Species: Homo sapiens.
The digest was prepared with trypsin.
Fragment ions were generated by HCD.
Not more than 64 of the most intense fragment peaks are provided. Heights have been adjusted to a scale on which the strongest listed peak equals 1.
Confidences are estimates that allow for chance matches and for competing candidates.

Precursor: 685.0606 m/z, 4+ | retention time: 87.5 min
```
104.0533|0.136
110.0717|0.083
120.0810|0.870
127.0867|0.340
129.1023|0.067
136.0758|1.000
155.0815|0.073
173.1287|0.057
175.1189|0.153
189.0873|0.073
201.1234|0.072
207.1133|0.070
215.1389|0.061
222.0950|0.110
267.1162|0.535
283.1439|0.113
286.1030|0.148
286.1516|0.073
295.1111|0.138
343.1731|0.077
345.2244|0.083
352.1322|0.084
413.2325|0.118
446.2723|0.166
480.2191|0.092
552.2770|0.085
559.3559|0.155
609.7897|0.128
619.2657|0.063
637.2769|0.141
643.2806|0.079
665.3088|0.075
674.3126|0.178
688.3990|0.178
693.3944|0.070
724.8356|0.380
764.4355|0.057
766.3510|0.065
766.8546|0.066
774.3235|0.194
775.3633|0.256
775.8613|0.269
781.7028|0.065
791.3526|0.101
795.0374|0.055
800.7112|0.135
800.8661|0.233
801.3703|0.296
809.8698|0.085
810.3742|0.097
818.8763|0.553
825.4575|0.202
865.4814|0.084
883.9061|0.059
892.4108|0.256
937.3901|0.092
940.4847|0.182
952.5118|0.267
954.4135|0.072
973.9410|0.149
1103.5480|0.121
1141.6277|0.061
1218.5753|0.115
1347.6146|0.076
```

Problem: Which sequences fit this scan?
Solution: [+43.0058]-MYGPGGGKYFSTTEDYDHEITGLR, 0.90 or MYGPGGGK[+43.0058]YFSTTEDYDHEITGLR, 0.05

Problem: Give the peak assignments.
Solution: imm. M 104.05; imm. H 110.07; imm. F 120.08; internal GP-CO 127.09; imm. Y 136.08; internal GP 155.08; y1 175.12; internal ST 189.09; internal IT 215.14; y3 345.22; y7(2+) 413.23; y4 446.27; y9(2+) 552.28; y5 559.36; y10(2+) 609.79; y11-H2O(2+) 665.31; y11(2+) 674.31; y6 688.40; y12(2+) 724.84; y13-H2O(2+) 766.35; y13-H2O(2+)+i 766.85; b8-NH3 774.32; y13(2+) 775.36; y13(2+)+i 775.86; y21(3+) 781.70; b8 791.35; y22(3+) 800.71; y14-H2O(2+) 809.87; y14-H2O(2+)+i 810.37; y14(2+) 818.88; y7 825.46; y15(2+) 892.41; b9-NH3 937.39; y8 940.48; b9 954.41; y16(2+) 973.94; y9 1103.55; y10 1218.58; y11 1347.61